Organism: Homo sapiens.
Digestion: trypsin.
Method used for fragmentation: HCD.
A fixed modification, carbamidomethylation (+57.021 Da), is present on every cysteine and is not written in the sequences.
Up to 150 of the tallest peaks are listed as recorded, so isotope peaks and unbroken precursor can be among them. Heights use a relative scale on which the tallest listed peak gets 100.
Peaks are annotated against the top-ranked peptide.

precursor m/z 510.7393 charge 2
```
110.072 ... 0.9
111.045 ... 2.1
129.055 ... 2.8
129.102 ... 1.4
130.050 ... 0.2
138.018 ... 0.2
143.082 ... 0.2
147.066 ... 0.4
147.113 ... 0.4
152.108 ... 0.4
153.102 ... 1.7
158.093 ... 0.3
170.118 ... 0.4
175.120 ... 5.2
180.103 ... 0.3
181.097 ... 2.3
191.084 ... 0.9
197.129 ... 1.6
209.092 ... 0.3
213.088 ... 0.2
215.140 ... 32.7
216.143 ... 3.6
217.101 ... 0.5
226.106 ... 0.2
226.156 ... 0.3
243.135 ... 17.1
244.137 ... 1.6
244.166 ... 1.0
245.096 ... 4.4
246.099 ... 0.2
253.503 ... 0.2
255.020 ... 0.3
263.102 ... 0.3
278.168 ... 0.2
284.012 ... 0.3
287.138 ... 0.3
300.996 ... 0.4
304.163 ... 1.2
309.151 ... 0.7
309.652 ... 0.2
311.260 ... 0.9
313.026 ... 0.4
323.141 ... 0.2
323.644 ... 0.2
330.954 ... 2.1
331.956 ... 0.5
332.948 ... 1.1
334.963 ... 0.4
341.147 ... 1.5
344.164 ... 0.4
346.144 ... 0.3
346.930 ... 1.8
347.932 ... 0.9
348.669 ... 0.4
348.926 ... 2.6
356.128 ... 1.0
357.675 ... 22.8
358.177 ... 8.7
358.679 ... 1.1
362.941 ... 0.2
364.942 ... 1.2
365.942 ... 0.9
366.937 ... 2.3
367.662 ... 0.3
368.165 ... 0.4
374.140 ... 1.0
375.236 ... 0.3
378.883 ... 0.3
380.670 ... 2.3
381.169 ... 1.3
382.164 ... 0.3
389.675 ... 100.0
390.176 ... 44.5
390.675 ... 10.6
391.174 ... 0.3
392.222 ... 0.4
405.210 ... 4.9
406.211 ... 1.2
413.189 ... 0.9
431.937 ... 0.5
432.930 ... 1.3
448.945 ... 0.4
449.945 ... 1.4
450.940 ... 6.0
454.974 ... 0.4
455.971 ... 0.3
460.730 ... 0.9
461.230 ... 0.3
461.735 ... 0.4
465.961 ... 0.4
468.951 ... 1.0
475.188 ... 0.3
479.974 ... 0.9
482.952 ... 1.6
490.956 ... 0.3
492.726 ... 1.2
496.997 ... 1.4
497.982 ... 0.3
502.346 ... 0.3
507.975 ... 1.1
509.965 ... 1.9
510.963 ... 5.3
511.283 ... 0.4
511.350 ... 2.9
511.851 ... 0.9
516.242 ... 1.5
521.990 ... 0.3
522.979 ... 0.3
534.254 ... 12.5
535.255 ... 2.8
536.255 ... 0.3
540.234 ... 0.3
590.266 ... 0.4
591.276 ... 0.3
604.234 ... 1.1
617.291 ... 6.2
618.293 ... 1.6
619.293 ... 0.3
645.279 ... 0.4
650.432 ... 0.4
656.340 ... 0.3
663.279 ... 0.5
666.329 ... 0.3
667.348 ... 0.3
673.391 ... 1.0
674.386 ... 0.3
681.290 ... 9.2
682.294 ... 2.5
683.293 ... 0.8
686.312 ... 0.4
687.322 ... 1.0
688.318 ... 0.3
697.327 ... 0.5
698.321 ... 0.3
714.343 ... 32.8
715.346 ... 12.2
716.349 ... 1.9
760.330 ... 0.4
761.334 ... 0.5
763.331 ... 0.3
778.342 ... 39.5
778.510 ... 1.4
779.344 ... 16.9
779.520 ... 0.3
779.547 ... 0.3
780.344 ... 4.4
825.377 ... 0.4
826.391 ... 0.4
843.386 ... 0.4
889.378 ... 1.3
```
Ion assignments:
175.120	y1 +R
304.163	y2 +E
405.210	y3 +T
534.254	y4 +E
681.290	y5 +M[+15.9949]
341.147	y5^2+
778.342	y6 +P
389.675	y6^2+
243.135	b2 +LE
158.093	y1-NH3
287.138	y2-NH3
516.242	y4-H2O
617.291	y5-CH4SO
663.279	y5-H2O
309.151	y5-CH4SO^2+
714.343	y6-CH4SO
760.330	y6-H2O
357.675	y6-CH4SO^2+
380.670	y6-H2O^2+
843.386	y7-CH4SO
889.378	y7-H2O
215.140	a2
217.101	PM[+15.9949]-CO internal
245.096	PM[+15.9949] internal
356.128	EPM[+15.9949]-H2O internal
374.140	EPM[+15.9949] internal
475.188	PM[+15.9949]ET internal
604.234	PM[+15.9949]ETE internal
216.143	a2 isotope
244.137	b2 isotope
246.099	PM[+15.9949] internal isotope
309.652	y5-CH4SO^2+ isotope
358.177	y6-CH4SO^2+ isotope
358.679	y6-CH4SO^2+ 2nd isotope
381.169	y6-H2O^2+ isotope
390.176	y6^2+ isotope
390.675	y6^2+ 2nd isotope
391.174	y6^2+ 3rd isotope
406.211	y3 isotope
535.255	y4 isotope
536.255	y4 2nd isotope
618.293	y5-CH4SO isotope
619.293	y5-CH4SO 2nd isotope
682.294	y5 isotope
683.293	y5 2nd isotope
715.346	y6-CH4SO isotope
716.349	y6-CH4SO 2nd isotope
779.344	y6 isotope
780.344	y6 2nd isotope
Peptide matches:
* LEPM[+15.9949]ETER (99%)
Error: +4.6 ppm; Matched intensity: 84%; Cleavages seen: 6 of 7; Source protein: Zinc finger protein 263 (ZNF263, O14978); Residues the ladder does not order: L1-E2